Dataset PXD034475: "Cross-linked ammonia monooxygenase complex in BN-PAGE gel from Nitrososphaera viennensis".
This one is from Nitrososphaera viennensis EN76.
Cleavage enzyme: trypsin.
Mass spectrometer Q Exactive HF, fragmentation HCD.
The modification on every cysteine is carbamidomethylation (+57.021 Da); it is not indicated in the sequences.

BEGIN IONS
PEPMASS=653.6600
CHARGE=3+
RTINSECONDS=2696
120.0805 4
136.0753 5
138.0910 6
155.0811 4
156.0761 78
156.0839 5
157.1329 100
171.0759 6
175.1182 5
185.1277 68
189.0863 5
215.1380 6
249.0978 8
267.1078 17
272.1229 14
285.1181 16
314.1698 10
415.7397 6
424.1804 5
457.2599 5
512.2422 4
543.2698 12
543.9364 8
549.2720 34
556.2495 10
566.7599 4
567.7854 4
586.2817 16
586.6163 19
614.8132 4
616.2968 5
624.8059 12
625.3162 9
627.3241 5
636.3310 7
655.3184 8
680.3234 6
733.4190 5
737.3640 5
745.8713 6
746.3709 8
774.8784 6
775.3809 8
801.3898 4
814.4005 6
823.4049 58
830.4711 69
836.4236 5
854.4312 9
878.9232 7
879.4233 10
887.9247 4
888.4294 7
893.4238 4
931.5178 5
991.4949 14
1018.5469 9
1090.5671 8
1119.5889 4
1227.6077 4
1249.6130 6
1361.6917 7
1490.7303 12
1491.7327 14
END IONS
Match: ALEPGTYHVHTQLNIEH (confidence 0.99)
Modified residues: none | Chemical formula: C87H131N25O27 | Calculated mass: 1957.9646 Da | Precursor error: -3.3 ppm | Intensity explained: 63% | Protein: Ammonia monooxygenase subunit B (amoB, A0A060HVN7) | Residues: 119-135 | Protein's organism: Nitrososphaera viennensis
Peak identities:
ion	m/z
imm. Y	136.0753
int PG	155.0811
y1	156.0761
a2	157.1329
b2	185.1277
y2-H2O	267.1078
y2	285.1181
b3	314.1698
y4	512.2422
y14³⁺	549.2720
int PGTYH	556.2495
int PGTYHV	655.3184
y12-H2O²⁺	737.3640
y12²⁺	746.3709
y13²⁺	774.8784
y13²⁺+i	775.3809
y14-H2O²⁺	814.4005
y14²⁺	823.4049
y7-H2O	836.4236
y7	854.4312
y15-H2O²⁺	878.9232
y15-H2O²⁺+i	879.4233
y15²⁺	887.9247
y15²⁺+i	888.4294
y8	991.4949
y9	1090.5671
y10	1227.6077
y12	1491.7327